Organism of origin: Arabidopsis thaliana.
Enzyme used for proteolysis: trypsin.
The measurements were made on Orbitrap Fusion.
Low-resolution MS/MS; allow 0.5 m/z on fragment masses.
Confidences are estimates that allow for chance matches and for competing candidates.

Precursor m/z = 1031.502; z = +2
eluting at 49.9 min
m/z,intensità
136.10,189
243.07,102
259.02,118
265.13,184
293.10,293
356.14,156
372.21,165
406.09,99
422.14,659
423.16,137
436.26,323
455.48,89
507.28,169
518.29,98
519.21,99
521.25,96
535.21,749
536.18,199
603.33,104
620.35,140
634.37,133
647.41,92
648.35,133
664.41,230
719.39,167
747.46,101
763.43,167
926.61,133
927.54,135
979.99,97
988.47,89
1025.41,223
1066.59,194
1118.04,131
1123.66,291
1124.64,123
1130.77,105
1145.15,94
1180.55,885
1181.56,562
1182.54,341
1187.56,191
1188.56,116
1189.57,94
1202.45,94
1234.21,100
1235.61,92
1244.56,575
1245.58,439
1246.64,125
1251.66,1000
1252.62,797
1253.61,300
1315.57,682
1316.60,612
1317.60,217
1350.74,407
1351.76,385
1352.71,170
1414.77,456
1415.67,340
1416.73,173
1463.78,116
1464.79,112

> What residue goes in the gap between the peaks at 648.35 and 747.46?
The residue mass of valine (V) is 99.07, which matches the gap of 99.11.

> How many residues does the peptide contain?
The peptide has 18 residues.

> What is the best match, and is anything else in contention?
  YEELLVAGGGM(+15.99)YVEVFNR [99%]

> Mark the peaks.
265.13 -> a2, 293.10 -> b2, 422.14 -> b3, 423.16 -> b3 isotope, 436.26 -> y3, 507.28 -> a4, 518.29 -> y4-NH3, 535.21 -> b4 or y4, 620.35 -> a5, 648.35 -> b5, 664.41 -> y5, 719.39 -> a6, 747.46 -> b6, 763.43 -> y6, 926.61 -> y7, 1187.56 -> y10, 1188.56 -> y10 isotope, 1244.56 -> y11, 1245.58 -> y11 isotope, 1315.57 -> y12, 1316.60 -> y12 isotope, 1414.77 -> y13, 1415.67 -> y13 isotope

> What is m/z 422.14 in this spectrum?
For m/z 422.14, the assignment is b3: the first 3 residues (YEE), charge 1+.

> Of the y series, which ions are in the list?
y3, y5, y6, y7, y10, y11, y12 and y13.

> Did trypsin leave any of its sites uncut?
It has none.

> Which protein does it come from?
Small ribosomal subunit protein bS6c (RPS6, Q8VY91), residues 125 to 142 (shared; other genes: 1).